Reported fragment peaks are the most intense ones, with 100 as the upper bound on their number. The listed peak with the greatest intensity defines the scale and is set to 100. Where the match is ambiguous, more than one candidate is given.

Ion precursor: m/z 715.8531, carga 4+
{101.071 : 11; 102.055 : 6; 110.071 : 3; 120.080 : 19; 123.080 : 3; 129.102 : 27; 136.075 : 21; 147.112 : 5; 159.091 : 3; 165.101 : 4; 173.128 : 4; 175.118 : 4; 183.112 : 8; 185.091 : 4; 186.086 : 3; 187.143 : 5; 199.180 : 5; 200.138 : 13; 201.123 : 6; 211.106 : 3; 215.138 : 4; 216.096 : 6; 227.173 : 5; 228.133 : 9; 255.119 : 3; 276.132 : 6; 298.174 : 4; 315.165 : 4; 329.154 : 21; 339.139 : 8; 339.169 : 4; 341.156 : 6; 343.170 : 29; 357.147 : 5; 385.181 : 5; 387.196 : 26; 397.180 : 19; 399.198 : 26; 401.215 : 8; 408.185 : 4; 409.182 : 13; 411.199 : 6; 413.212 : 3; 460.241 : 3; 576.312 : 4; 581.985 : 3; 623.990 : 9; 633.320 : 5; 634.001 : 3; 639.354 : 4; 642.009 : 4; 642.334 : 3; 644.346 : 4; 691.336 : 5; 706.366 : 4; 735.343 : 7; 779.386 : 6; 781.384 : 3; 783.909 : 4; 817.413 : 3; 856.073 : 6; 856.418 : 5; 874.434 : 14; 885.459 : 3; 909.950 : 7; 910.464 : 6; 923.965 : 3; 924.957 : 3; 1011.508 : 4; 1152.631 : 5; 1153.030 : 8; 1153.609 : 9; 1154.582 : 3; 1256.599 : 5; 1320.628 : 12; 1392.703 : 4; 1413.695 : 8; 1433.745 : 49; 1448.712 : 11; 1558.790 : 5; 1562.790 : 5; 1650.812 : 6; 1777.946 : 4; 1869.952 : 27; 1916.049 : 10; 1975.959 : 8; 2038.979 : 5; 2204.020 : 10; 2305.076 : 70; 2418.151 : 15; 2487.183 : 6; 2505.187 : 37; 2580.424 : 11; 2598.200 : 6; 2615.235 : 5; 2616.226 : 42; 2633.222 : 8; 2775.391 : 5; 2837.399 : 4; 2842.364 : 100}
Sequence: unknown
Neutral mass: 2859.383 Da

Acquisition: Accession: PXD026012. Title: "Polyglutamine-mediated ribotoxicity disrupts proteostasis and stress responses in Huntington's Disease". Species in the dataset: Homo sapiens and Mus musculus. Conditions of this sample: method: HCD, Orbitrap MS/MS peak list (MaxQuant). Digestion protease: trypsin. Peaks come from MaxQuant's processed lists, in which most multiply charged fragments are given as 1+.